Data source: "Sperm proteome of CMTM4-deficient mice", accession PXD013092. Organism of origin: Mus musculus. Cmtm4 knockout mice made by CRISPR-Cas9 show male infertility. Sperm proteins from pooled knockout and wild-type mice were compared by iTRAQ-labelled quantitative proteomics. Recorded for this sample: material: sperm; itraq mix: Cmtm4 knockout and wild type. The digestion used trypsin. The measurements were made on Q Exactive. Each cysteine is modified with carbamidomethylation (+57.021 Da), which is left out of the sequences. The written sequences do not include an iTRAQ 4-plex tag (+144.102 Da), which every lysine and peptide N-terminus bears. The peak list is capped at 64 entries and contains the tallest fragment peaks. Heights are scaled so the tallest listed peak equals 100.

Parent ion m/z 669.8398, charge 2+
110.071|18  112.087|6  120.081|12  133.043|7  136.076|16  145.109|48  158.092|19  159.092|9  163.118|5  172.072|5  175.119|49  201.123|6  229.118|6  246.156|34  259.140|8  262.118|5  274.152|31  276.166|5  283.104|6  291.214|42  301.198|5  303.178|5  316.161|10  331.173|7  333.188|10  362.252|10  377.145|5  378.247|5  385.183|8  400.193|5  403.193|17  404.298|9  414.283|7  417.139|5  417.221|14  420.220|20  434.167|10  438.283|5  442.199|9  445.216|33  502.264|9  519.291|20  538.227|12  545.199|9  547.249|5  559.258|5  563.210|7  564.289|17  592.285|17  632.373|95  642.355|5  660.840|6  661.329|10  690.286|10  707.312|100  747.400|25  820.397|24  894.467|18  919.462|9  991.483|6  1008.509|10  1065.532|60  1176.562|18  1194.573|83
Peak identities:
- 175.119: y1 +R
- 276.166: y2 +T
- 333.188: y3 +G
- 420.220: y4 +S
- 519.291: y5 +V
- 632.373: y6 +I
- 747.400: y7 +D
- 894.467: y8 +F
- 1008.509: y9 +N
- 1065.532: y10 +G
- 274.152: b1 +E
- 331.173: b2 +G
- 445.216: b3 +N
- 592.285: b4 +F
- 707.312: b5 +D
- 820.397: b6 +I
- 919.462: b7 +V
- 158.092: y1-NH3
- 259.140: y2-NH3
- 316.161: y3-NH3
- 403.193: y4-NH3
- 502.264: y5-NH3
- 991.483: y9-NH3
- 690.286: b5-NH3
- 246.156: a1
- 303.178: a2
- 417.221: a3
- 564.289: a4
- 660.840: precursor-H2O^2+
- 661.329: precursor-NH3^2+
- 172.072: internal GN
- 201.123: internal DI-CO
- 229.118: internal DI
- 262.118: internal NF
- 377.145: internal NFD
- 434.167: internal GNFD
- 112.087: imm. R-NH3
- 120.081: imm. F
- 145.109: tag ion
Candidate sequences:
- EGNFDIVSGTR - very high
Calculated monoisotopic mass: 1337.6697 Da; Precursor error: -3.5 ppm; Matched intensity: 72%; Organism: Mus musculus